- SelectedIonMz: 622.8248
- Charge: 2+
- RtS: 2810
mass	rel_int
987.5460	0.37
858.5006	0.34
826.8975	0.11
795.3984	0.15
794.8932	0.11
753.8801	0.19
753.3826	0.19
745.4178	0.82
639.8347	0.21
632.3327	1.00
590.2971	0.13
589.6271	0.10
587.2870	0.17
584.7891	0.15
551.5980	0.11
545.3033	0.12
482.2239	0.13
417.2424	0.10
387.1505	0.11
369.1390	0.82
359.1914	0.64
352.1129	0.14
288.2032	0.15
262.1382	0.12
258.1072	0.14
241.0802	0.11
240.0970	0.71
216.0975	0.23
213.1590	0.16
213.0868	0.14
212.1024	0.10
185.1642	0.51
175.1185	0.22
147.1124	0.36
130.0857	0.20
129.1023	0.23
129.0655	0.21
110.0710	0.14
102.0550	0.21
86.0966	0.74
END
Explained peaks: 86.10 imm. L/I, 102.06 a1, 175.12 y1, 216.10 SQ internal, 240.10 b2-18, 241.08 b2-17, 258.11 b2, 288.20 y2, 369.14 b3-18, 387.15 b3, 417.24 y3, 482.22 b4-18, 545.30 y4, 632.33 y5, 745.42 y6, 858.50 y7, 987.55 y8
Top candidate: EQELLSQELR (0.99)
Molecular formula: C52H89N15O20; Error: -4.6 ppm; Explained intensity: 58%; Organism: Bos taurus

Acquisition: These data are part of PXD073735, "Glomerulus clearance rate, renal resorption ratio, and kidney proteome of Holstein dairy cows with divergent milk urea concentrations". Sample organism: Bos taurus. Sample conditions: strain: German Holstein; material: kidney cortex and medulla; medium: total mixed ration, 15% crude protein. enzyme=trypsin. For these measurements the instrument was Q Exactive HF.